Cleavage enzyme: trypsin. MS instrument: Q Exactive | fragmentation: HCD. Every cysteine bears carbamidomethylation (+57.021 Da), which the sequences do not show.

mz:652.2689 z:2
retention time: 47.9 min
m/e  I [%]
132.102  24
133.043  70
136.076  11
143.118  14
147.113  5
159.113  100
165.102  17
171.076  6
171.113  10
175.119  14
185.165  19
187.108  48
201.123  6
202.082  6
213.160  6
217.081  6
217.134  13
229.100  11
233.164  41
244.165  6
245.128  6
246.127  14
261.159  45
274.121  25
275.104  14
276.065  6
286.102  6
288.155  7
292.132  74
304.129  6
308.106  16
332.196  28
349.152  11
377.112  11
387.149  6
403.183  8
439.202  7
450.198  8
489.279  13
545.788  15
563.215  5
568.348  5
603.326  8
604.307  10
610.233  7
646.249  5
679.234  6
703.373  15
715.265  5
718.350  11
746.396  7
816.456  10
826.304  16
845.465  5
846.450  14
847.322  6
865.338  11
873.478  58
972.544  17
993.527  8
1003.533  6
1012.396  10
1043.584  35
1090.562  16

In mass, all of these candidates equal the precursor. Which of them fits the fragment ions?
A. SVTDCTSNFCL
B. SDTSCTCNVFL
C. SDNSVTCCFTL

A, namely SVTDCTSNFCL.

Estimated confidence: 99%
Labelled peaks: a2 (159.113), y2 (292.132), immonium C(cam) (133.043), b2 (187.108), y2-H2O (274.121), y1 (132.102), b8 (865.338), internal TDC (377.112), internal SNF (349.152), b9 (1012.396), internal TSNF (450.198), b4 (403.183), b3 (288.155), y3 (439.202), b8-H2O (847.322), b6-H2O (646.249), b5 (563.215)